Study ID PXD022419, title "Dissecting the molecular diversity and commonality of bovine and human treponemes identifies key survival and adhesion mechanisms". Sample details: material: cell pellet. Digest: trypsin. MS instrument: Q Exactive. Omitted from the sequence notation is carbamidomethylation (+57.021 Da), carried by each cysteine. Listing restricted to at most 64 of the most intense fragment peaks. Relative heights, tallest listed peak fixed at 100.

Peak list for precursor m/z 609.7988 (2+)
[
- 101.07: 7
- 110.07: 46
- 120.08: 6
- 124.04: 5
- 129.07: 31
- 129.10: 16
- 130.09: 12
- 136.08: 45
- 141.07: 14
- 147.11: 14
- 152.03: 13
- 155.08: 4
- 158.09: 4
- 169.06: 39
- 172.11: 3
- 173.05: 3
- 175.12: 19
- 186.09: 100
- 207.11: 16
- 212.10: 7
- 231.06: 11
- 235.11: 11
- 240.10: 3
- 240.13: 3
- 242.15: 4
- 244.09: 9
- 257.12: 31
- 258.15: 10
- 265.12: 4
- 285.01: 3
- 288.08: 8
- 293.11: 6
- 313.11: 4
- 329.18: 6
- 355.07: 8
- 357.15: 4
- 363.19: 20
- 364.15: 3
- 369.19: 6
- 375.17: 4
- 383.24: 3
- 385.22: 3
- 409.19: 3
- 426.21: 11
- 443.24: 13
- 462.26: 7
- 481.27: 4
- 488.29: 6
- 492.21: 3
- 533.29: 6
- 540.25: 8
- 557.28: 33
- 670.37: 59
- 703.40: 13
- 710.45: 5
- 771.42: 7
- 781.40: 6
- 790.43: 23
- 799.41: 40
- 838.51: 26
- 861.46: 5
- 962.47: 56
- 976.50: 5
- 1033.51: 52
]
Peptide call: GQAYELNGPNR
Estimated probability: 0.99
PTMs: none; Calculated mass: 1217.5789 Da; Bond coverage: 7 of 10; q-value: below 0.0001
Interpreted peaks: {"imm(Q)": 101.07, "imm(Y)": 136.08, "internal GP": 155.08, "a2": 158.09, "b2-NH3": 169.06, "y1": 175.12, "b2": 186.09, "internal AY-CO": 207.11, "internal PN": 212.10, "internal AY": 235.11, "b3-NH3": 240.10, "b3": 257.12, "internal YE-CO": 265.12, "internal YE": 293.11, "internal AYE": 364.15, "y3-NH3": 369.19, "y4-NH3": 426.21, "y4": 443.24, "internal QAYE": 492.21, "y5-NH3": 540.25, "y5": 557.28, "y6": 670.37, "y7-H2O": 781.40, "y7": 799.41, "y8": 962.47, "y9": 1033.51}
Looks chimeric with: AGDDASGLAVSEK (2+, m/z 610.30): b2 129.07, y1 147.11, b3 244.09, y3 363.19, y4 462.26, y5 533.29, y7 703.40, y8 790.43, y10 976.50